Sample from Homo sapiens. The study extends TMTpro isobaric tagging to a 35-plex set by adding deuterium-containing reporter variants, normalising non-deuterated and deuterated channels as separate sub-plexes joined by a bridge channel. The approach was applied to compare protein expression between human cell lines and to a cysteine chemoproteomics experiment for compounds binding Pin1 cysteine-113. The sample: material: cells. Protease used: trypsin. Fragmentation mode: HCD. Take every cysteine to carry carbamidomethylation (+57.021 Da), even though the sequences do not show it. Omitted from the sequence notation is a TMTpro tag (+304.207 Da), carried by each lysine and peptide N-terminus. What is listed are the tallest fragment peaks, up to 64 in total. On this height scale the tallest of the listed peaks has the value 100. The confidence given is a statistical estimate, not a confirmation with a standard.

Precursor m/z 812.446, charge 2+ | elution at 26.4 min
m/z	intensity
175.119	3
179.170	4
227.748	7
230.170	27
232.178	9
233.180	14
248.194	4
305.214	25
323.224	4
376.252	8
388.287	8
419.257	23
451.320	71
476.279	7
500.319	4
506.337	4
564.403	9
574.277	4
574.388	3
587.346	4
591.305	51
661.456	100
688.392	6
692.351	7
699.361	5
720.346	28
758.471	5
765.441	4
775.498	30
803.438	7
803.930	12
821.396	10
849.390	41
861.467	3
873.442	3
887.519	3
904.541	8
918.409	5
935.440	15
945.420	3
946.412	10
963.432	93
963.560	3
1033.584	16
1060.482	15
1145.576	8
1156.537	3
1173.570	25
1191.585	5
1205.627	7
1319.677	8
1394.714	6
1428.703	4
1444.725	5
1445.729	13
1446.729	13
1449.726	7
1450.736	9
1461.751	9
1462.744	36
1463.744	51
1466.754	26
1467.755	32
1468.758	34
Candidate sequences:
  NGDEENPLK (firm, 99%)
Chemical formula: C57[13C]14H116N14[15N]4O24
Calculated mass: 1622.8761 Da
Bond coverage: 8 of 8
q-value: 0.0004
From protein: RNA-binding protein 5 (RBM5, P52756)
Location: 605-613
Protein's organism: Homo sapiens
What each peak is: y(3) = 661.456, b(6) = 963.432, y(1) = 451.320, b(3) = 591.305, b(5) = 849.390, y(4) = 775.498, b(4) = 720.346, cleaved tag = 305.214, b(8) = 1173.570, b(1) = 419.257, y(6) = 1033.584, a(6) = 935.440, b(7) = 1060.482, precursor-17^2+ = 803.930, a(5) = 821.396, b(6)-17 = 946.412, y(2) = 564.403, y(5) = 904.541, a(8) = 1145.576, a(4) = 692.351, y(8) = 1205.627, b(2) = 476.279, precursor-18^2+ = 803.438, y(4)-17 = 758.471, b(3)-17 = 574.277, b(8)-17 = 1156.537, b(6)-18 = 945.420, y(5)-17 = 887.519